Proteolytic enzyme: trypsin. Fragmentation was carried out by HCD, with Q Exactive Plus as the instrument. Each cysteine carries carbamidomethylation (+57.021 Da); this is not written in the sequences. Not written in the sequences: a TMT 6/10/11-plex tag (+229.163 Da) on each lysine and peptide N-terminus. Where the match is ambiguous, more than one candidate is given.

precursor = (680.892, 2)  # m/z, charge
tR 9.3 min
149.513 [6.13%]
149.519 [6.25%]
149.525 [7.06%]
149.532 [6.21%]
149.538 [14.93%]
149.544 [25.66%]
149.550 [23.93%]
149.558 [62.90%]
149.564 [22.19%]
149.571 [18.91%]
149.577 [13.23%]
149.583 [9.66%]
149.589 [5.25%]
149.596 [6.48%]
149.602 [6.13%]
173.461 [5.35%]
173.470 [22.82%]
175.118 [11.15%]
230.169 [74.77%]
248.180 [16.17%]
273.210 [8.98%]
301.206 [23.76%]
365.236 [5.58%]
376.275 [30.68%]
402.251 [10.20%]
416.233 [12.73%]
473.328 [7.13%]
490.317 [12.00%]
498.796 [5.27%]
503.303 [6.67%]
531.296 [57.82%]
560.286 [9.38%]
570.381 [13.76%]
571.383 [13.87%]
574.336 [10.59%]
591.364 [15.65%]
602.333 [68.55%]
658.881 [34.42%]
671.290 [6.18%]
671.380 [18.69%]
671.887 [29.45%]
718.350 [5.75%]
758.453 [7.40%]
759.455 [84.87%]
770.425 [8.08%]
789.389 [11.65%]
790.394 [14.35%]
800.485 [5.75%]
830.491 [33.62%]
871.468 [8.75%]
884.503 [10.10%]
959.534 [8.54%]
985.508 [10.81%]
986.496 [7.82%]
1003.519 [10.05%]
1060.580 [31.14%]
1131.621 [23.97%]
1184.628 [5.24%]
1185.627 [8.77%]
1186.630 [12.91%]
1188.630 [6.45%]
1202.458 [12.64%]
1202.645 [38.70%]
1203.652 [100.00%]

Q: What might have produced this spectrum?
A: ATEAPATNK (confident)

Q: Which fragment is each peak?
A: [(759.46, "y5"), (230.17, "tag ion"), (602.33, "b4"), (531.30, "b3"), (830.49, "y6"), (1060.58, "y8"), (376.28, "y1"), (671.89, "precursor-H2O++"), (301.21, "b1"), (591.36, "y3"), (490.32, "y2"), (985.51, "b8"), (574.34, "y3-NH3"), (402.25, "b2"), (273.21, "a1"), (871.47, "b7"), (959.53, "y7"), (770.43, "b6"), (503.30, "a3")]